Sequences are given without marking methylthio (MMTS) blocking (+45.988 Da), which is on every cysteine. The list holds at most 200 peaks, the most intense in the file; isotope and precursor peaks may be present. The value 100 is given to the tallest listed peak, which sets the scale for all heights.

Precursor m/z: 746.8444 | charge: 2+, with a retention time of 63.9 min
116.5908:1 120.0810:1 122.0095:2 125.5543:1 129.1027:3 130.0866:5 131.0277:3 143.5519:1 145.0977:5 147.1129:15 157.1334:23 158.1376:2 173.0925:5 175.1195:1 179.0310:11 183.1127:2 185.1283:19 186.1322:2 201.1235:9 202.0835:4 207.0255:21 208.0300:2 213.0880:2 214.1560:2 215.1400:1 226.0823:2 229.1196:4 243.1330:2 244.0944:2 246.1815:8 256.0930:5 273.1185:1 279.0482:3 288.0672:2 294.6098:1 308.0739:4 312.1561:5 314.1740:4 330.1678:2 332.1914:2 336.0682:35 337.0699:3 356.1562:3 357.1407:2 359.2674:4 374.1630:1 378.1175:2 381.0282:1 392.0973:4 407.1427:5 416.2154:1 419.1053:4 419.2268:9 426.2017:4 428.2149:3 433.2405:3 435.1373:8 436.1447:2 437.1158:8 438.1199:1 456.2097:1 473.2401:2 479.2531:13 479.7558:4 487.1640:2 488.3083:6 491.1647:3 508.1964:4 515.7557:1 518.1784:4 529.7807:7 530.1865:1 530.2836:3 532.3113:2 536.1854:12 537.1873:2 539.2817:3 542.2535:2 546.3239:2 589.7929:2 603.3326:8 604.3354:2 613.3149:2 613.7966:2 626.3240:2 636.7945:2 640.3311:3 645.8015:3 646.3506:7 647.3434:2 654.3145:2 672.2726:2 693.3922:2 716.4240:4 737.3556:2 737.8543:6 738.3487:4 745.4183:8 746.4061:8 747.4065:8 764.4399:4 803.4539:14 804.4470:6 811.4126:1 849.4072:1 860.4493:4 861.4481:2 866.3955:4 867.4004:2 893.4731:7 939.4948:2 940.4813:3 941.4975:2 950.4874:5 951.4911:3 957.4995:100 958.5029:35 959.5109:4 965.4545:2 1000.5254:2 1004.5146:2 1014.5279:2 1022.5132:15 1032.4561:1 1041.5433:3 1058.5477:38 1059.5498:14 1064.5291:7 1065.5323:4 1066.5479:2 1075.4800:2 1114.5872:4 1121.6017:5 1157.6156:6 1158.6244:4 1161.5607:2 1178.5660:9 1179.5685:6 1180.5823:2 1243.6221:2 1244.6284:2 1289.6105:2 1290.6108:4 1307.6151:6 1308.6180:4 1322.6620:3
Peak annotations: [(147.1129, "y1 +K"), (332.1914, "y3 +GQ"), (419.2268, "y4 +S"), (532.3113, "y5 +I"), (646.3506, "y6 +N"), (860.4493, "y8 +DV"), (957.4995, "y9 +P"), (479.2531, "y9(2+)"), (1058.5477, "y10 +T"), (529.7807, "y10(2+)"), (1157.6156, "y11 +V"), (207.0255, "b2 +GC"), (336.0682, "b3 +E"), (435.1373, "b4 +V"), (536.1854, "b5 +T"), (129.1027, "y1-18"), (130.0866, "y1-17"), (939.4948, "y9-18"), (940.4813, "y9-17"), (518.1784, "b5-18"), (179.0310, "a2"), (308.0739, "a3"), (407.1427, "a4"), (183.1127, "int. VT-18"), (201.1235, "int. VT"), (213.0880, "int. PD"), (229.1196, "int. EV"), (273.1185, "int. SGQ"), (279.0482, "int. CE"), (312.1561, "int. PDV"), (330.1678, "int. EVT"), (378.1175, "int. CEV"), (426.2017, "int. PDVN"), (539.2817, "int. PDVNI"), (208.0300, "b2 isotope"), (337.0699, "b3 isotope"), (436.1447, "b4 isotope"), (479.7558, "y9(2+) isotope"), (530.2836, "y10(2+) isotope"), (537.1873, "b5 isotope"), (861.4481, "y8 isotope"), (958.5029, "y9 isotope"), (959.5109, "y9 2nd isotope"), (1059.5498, "y10 isotope"), (1158.6244, "y11 isotope")]
ID: GCEVTPDVNISGQK (secure, 99%)
Formula: C60H101N17O23S2; Precursor error: +3.0 ppm; Matched intensity: 53%; Bond coverage: 10 of 13; Protein: FERM domain containing kindlin 2 (Fermt2, A0A8I6G699); Taxon: Rattus norvegicus; Precursor neutral mass: 1491.674 Da; Stretches of unproven order: G1-C2, D7-V8, G12-Q13
Probable co-eluting peptide: ALENNM[+15.9949]SLDEIVK, 2+, precursor 746.37. Ions: b2 185.1283, y2 246.1815, b3 314.1740, y3 359.2674, b4 428.2149, y4 488.3083, b5 542.2535, y5 603.3326, y6 716.4240, y7 803.4539, y8 950.4874, y9 1064.5291, y10 1178.5660, y11 1307.6151

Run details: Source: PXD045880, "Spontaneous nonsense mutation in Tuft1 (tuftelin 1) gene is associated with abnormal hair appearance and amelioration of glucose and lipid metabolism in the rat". This one is from Rattus norvegicus. Recorded for this sample: strain: BXH6 recombinant inbred; material: liver; genotype: Tuft1 nonsense mutant. Protein cleavage by trypsin. Fragmentation was carried out by HCD, with Orbitrap Exploris 480 as the instrument.